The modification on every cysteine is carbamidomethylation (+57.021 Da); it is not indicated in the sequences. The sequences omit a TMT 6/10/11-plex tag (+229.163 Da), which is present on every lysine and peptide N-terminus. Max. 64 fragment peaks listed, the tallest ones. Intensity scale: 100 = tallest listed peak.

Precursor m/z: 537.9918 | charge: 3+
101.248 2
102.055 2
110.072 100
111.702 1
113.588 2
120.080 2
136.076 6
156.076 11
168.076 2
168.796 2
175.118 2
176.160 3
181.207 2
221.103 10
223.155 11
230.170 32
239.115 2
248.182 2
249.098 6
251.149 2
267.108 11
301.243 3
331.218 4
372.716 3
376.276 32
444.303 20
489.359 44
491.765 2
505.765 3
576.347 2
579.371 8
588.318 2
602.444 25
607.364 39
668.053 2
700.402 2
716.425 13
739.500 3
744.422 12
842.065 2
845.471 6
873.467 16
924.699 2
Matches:
1. TLYHEHIIK	almost certain, 99%
Precursor error: -0.9 ppm; Share of listed intensity explained: 88%; Cleavages seen: 8 of 8; Measured neutral mass: 1610.954 Da
Annotation:
| m/z | ion |
|---|---|
| 376.276 | y1 |
| 489.359 | y2 |
| 602.444 | y3 |
| 739.500 | y4 |
| 331.218 | b1 |
| 444.303 | b2 |
| 607.364 | b3 |
| 744.422 | b4 |
| 372.716 | b4^2 |
| 873.467 | b5 |
| 505.765 | b6^2 |
| 579.371 | a3 |
| 716.425 | a4 |
| 845.471 | a5 |
| 223.155 | int(HI-CO) |
| 239.115 | int(HE-CO) |
| 249.098 | int(HE-H2O) |
| 251.149 | int(HI) |
| 267.108 | int(HE) |
| 102.055 | imm E |
| 110.072 | imm H |
| 136.076 | imm Y |
| 230.170 | whole tag |

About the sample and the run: The analysed material came from Homo sapiens. Conditions of this sample: material: lysate mix of HEK293, K-562, HepG2 cells and placenta; method: kinobeads pull-down, TMT labelled. Proteolysis was carried out with trypsin.